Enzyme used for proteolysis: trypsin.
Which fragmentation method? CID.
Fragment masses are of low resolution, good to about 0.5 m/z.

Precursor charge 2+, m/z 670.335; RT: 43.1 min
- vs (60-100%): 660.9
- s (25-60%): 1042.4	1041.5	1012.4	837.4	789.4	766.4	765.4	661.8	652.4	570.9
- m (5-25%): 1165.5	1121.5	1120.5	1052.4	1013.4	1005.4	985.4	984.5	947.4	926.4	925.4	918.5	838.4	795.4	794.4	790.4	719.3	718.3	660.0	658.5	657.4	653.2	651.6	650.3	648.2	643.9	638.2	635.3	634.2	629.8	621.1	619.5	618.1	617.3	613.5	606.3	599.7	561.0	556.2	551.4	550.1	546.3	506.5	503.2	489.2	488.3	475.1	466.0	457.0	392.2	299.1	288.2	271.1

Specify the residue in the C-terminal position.
Lysine (K)

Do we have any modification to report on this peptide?
No, none to report.

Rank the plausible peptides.
GAAVGFYQGDNLK [99%]

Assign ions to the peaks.
660.9,prec-H2O++
1041.5,y(9)
570.9,y(10)++
1042.4,y(9) isotope
837.4,y(7)
984.5,y(8)
606.3,y(11)++
546.3,y(5)
299.1,b(4)
503.2,b(6)
271.1,a(4)
794.4,b(8)
648.2,b(7)-H2O
1165.5,a(12)
1052.4,a(11)
838.4,y(7) isotope
985.4,y(8) isotope

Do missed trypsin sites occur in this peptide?
No site was missed.

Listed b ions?
b4, b6 and b8.

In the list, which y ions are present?
y5, y7, y8, y9, y10 and y11.